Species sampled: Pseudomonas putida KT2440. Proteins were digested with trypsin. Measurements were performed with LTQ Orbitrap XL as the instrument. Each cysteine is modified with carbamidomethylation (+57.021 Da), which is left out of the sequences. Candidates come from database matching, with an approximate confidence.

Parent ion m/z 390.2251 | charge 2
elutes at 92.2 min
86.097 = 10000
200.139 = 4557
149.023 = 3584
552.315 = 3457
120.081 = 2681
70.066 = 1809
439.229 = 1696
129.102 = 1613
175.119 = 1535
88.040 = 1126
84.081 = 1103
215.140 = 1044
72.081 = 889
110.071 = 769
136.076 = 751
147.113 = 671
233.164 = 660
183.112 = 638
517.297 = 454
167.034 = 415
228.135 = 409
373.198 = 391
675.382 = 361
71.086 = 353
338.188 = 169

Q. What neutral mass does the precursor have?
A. 778.436 Da, from (m/z − 1.00728) × 2.

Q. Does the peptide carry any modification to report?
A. Modifications to report: none.

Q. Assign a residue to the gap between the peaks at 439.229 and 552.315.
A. Gap: 113.086 | Match: leucine or isoleucine (L/I) | Residue mass: 113.084

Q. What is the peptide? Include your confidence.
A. GAVLTYR
Estimated probability: 0.95
Other contenders: -

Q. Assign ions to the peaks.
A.
86.097	immonium L/I
200.139	a3
552.315	y4
439.229	y3
175.119	y1
215.140	int(LT)
72.081	immonium V
136.076	immonium Y
228.135	b3

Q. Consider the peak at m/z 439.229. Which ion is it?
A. Ion: y3. m/z: 439.229. Corresponds to the last 3 residues (TYR), charge 1+.

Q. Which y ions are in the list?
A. y1, y3 and y4.